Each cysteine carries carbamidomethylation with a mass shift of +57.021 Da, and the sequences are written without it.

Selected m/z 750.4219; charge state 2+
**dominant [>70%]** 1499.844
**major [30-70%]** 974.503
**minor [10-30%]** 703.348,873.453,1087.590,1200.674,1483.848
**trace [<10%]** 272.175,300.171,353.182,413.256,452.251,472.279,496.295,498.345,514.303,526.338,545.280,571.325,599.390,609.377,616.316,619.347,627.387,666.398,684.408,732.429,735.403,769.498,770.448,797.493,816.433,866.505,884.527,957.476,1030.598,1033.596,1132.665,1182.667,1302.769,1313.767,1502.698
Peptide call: WLLLTGISAQQNR
Assignment confidence: almost certain
Mods: none
Monoisotopic mass: 1498.8256 Da
Precursor mass error: +2.4 ppm
Explained intensity: 82%
Cleavages seen: 9 of 12
Observed mass: 1498.829 Da
Annotated peaks: 1499.844 (precursor) | 974.503 (y9) | 873.453 (y8) | 703.348 (y6) | 1087.590 (y10) | 1200.674 (y11) | 413.256 (b3) | 627.387 (b5) | 300.171 (b2) | 526.338 (b4) | 616.316 (y5) | 816.433 (y7) | 797.493 (b7) | 684.408 (b6) | 272.175 (a2) | 884.527 (b8) | 545.280 (y4) | 609.377 (b5-18) | 498.345 (a4) | 769.498 (a7) | 1313.767 (y12) | 599.390 (a5) | 1182.667 (y11-18) | 666.398 (b6-18) | 957.476 (y9-17)

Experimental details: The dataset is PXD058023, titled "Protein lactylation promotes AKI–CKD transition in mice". The sample is from Mus musculus. Conditions of this sample: material: kidney. Proteolysis was carried out with trypsin. MS/MS acquired on timsTOF Pro. Fragment peaks have been charge-reduced to 1+ wherever their charge could be determined.